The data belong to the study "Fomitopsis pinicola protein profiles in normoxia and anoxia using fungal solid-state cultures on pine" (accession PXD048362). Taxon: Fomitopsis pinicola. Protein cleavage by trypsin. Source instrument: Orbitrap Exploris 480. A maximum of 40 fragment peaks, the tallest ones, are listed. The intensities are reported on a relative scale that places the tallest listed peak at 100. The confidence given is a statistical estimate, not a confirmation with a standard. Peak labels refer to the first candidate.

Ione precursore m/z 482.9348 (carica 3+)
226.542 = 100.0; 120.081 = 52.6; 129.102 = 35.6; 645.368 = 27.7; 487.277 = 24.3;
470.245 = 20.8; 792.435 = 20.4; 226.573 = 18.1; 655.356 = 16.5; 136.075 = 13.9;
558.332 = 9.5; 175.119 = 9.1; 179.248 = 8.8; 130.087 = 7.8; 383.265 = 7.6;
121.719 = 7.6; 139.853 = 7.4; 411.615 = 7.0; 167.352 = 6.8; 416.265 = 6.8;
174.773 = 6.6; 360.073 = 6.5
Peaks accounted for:
- 175.119: y1
- 416.265: y3
- 558.332: y5
- 645.368: y6
- 792.435: y7
- 487.277: b4
- 655.356: b6
- 470.245: b4-NH3
- 120.081: imm. F
Best match: KIMNPAFSAAQLR 99%
Calculated monoisotopic mass: 1445.7813 Da
Precursor error: +0.9 ppm
Matched intensity: 45%
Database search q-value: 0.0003
Protein: Cytochrome P450 (FOMPIDRAFT_1033094, S8DQQ5)
Location: 129-141
Order taken from the database: K1-N4, P5-A6, Q11-L12